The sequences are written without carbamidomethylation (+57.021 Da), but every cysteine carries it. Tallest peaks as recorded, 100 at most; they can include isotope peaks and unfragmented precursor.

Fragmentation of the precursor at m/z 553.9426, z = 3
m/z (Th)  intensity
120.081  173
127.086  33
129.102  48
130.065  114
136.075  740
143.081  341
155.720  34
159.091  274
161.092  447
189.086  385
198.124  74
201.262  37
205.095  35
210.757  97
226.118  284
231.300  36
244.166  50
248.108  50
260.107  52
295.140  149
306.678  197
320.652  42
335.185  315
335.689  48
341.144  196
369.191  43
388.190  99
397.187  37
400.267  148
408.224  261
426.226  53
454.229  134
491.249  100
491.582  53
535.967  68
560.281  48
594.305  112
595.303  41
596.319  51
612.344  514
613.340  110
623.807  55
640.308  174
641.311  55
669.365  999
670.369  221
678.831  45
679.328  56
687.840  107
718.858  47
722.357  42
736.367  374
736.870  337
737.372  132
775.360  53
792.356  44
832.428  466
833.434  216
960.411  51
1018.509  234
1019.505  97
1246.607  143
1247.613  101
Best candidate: STPQS[Formyl]IWYGPDRPK
Assignment confidence: 0.90
Modified residues: formylation on S5; Chemical formula: C75H110N20O23; Calculated monoisotopic mass: 1658.8053 Da; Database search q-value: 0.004; Measured neutral mass: 1658.806 Da; Residues whose order the peaks leave open: S1-T2, S5-I6, P10-D11, P13-K14
Fragment assignments: 669.37 = y_6; 136.08 = imm. Y; 612.34 = y_5; 832.43 = y_7; 161.09 = a_2; 189.09 = b_2; 736.37 = y_12^2; 736.87 = y_12^2 13C; 335.19 = y_6^2; 226.12 = internal-PQ; 159.09 = imm. W; 1018.51 = y_8; 670.37 = y_6 13C; 833.43 = y_7 13C; 306.68 = y_5^2; 341.14 = internal-PQS[Formyl]; 640.31 = internal-PQS[Formyl]IW; 400.27 = y_3; 1246.61 = y_10; 454.23 = internal-PQS[Formyl]I; 737.37 = y_12^2 13C2; 687.84 = y_11^2; 1247.61 = y_10 13C; 491.25 = y_12^3; 1019.51 = y_8 13C; 198.12 = internal-PQ-CO; 679.33 = y_11-NH3^2; 623.81 = y_10^2; 641.31 = internal-PQS[Formyl]IW 13C; 491.58 = y_12^3 13C; 244.17 = y_2; 335.69 = y_6^2 13C; 129.10 = y_1-H2O; 678.83 = y_11-H2O^2

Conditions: Sampled organism(s): Arabidopsis thaliana. Recorded for this sample: strain: Col-0; genotype: wild type; material: thylakoid grana fraction. Enzyme used for proteolysis: trypsin. Tandem mass spectra were obtained on Q Exactive by means of HCD fragmentation.